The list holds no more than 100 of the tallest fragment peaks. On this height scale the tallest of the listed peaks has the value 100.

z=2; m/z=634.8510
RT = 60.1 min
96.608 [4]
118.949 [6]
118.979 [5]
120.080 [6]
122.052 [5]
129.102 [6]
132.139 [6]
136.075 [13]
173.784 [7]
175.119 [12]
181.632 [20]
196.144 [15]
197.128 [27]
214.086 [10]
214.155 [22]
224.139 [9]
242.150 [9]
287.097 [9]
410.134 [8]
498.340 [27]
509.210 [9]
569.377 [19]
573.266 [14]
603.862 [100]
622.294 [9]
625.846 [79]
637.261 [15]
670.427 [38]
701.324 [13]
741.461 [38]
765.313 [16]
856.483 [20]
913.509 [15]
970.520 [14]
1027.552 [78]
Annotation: y1 (175.119), a2 (214.155), b2-H2O (224.139), b2 (242.150), int. GGGD (287.097), y4 (498.340), y5 (569.377), precursor-H2O 2+ (625.846), y6 (670.427), y7 (741.461), y8 (856.483), y9 (913.509), y11 (1027.552)
Top candidate: QLGGGDATAPLLR
Match confidence: 0.99
Chemical formula: C54H93N17O18 | Calculated mass: 1267.6884 Da | Precursor mass error: -0.8 ppm | Explained intensity: 53% | Backbone bonds with an ion: 8 of 12 | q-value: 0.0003 | Observed mass: 1267.687 Da | Specificity: one end was not made by the enzyme | Order taken from the database: Q1-L2, P10-L12

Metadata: The biological source of the sample is Arabidopsis thaliana. The sample was digested using trypsin. MS instrument: Orbitrap Fusion | fragmentation: HCD.